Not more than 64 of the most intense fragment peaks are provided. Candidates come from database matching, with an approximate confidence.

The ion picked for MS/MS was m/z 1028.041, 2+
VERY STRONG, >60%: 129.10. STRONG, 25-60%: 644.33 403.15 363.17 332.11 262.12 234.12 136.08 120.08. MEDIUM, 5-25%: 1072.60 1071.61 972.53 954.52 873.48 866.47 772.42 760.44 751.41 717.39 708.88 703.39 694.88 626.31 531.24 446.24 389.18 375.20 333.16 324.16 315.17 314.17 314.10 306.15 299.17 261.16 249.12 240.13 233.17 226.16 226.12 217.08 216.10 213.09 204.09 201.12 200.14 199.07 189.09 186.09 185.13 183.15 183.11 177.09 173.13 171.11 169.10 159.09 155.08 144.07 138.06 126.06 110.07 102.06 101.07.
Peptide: DTDAKLKTVVTNFLANFTG (99%)
Formula: C92H147N23O30 | Monoisotopic mass: 2054.0684 Da | Explained intensity: 42% | Backbone bonds with an ion: 12 of 18 | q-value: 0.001 | Source protein: ATP synthase subunit alpha, mitochondrial-like (LOC108253615, A0A3Q0JCM3) | Species: Diaphorina citri
Fragment ions:
120.08: imm F
177.09: y2
189.09: a2
199.07: b2-H2O
217.08: b2
299.17: internal-LAN
306.15: y3-H2O
314.10: b3-H2O
324.16: y3
332.11: b3
333.16: internal-ANF
363.17: internal-TNF
375.20: internal-NFL
403.15: b4
446.24: internal-NFLA
531.24: b5
626.31: b6-H2O
644.33: b6
708.88: b13-NH3 2+
717.39: b13 2+
772.42: b7
866.47: b16 2+
873.48: b8
954.52: b9-H2O
972.53: b9
1071.61: b10

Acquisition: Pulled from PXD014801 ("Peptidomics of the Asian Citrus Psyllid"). Biological source: Diaphorina citri. Sample preparation did not include digestion with a protease. The instrument in this experiment was Orbitrap Fusion Lumos.